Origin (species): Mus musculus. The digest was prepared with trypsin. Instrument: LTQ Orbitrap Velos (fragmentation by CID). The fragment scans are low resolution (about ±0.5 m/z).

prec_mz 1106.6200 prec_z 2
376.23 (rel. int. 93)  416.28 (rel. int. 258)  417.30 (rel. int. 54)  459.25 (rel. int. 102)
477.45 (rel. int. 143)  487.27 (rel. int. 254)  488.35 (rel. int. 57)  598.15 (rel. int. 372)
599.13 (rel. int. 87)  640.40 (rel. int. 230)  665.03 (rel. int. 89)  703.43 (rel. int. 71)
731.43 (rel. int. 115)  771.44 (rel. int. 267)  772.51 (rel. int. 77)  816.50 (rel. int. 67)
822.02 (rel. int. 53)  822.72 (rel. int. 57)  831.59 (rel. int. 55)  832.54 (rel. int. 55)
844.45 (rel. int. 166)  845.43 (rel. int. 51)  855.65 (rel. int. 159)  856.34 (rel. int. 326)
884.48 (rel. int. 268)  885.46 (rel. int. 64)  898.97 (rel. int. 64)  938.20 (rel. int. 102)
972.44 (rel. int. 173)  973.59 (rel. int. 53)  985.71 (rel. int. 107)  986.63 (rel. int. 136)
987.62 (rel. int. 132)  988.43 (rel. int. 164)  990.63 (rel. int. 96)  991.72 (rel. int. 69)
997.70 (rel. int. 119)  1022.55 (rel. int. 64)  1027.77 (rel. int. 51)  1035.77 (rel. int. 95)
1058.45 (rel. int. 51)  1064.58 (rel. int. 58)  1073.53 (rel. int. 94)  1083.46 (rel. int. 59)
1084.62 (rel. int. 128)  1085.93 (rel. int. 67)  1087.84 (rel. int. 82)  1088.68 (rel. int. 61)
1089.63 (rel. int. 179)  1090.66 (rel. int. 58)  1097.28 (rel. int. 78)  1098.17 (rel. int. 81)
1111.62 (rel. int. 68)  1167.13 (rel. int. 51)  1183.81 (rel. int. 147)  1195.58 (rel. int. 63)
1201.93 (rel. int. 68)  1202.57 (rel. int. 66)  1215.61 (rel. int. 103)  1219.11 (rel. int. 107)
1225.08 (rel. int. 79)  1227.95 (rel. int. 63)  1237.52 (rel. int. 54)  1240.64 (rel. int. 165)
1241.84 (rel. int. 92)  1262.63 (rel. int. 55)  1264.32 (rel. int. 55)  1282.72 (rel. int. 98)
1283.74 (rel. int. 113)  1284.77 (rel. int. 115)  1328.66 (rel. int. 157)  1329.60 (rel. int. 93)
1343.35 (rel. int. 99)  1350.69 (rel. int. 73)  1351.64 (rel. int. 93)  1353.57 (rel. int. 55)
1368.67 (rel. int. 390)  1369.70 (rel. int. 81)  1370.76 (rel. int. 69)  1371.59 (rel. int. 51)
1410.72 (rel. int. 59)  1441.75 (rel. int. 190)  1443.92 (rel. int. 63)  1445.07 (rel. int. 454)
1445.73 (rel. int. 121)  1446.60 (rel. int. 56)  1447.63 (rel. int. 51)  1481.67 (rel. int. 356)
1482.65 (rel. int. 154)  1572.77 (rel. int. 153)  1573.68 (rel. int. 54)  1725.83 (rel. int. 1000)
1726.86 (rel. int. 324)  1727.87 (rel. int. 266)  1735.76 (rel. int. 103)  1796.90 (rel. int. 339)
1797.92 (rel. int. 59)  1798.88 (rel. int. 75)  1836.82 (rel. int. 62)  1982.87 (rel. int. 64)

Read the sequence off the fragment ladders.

Converting the precursor at m/z 1106.6200 (2+) to neutral mass gives 2211.225 Da.

y series (read from the C-terminus; start 19.018, water plus a proton):
y1 376.23: +357.21 = K(+229.16)
y2 477.45: +101.22 = T
y3 640.40: +162.95 = Y
y4 771.44: +131.04 = M
y5 884.48: +113.04 = L/I
y6 997.70: +113.22 = L/I
y7 1111.62: +113.92 = N
y8 1240.64: +129.02 = E
y9 1368.67: +128.03 = Q
y10 1481.67: +113.00 = L/I
y12 1725.83: +244.16 = a mass that would fit D + E, or F + P, or L/I + M, or M(+15.99) + P
y13 1796.90: +71.07 = A
The gap from the last y ion to the whole peptide (MH+) is 415.33, which corresponds to W with the terminal +229.16

In the b series, reading runs from the N-terminus and begins at a proton (1.007):
b1 416.28: +415.27 = W with the terminal +229.16
b2 487.27: +70.99 = A
b4 731.43: +244.16 = a mass that would fit D + E, or F + P, or L/I + M, or M(+15.99) + P
b5 844.45: +113.02 = L/I
b6 972.44: +127.99 = Q
b8 1215.61: +243.17 = a mass that would fit D + Q, or E + N, or G + W, or R + S
b9 1328.66: +113.05 = L/I
b10 1441.75: +113.09 = L/I
b11 1572.77: +131.02 = M
b12 1735.76: +162.99 = Y
b13 1836.82: +101.06 = T
From the last b ion to the whole peptide (MH+, less water): 357.40 = K(+229.16)

Partial sequence: (tmt)-WA{244.16}LQENLLMYTK(tmt). Each L may be isoleucine.

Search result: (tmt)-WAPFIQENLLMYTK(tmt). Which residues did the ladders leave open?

PF weighs 244.121, for the gap of 244.16.
Calculated mass 2211.217 Da; observed 2211.225 Da.

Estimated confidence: high
Fragment annotation:
  376.23 y1
  416.28 b1
  417.30 b1 M+1
  459.25 a2
  477.45 y2
  487.27 b2
  488.35 b2 M+1
  640.40 y3
  703.43 a4
  731.43 b4
  771.44 y4
  772.51 y4 M+1
  816.50 a5
  844.45 b5
  845.43 b5 M+1
  884.48 y5
  885.46 y5 M+1
  898.97 y13++
  972.44 b6
  973.59 b6 M+1
  997.70 y6
  1073.53 a7
  1083.46 b7-H2O
  1111.62 y7
  1215.61 b8
  1240.64 y8
  1241.84 y8 M+1
  1328.66 b9
  1329.60 b9 M+1
  1350.69 y9-H2O
  1351.64 y9-NH3
  1368.67 y9
  1369.70 y9 M+1
  1441.75 b10
  1481.67 y10
  1482.65 y10 M+1
  1572.77 b11
  1573.68 b11 M+1
  1725.83 y12
  1726.86 y12 M+1
  1735.76 b12
  1796.90 y13
  1797.92 y13 M+1
  1836.82 b13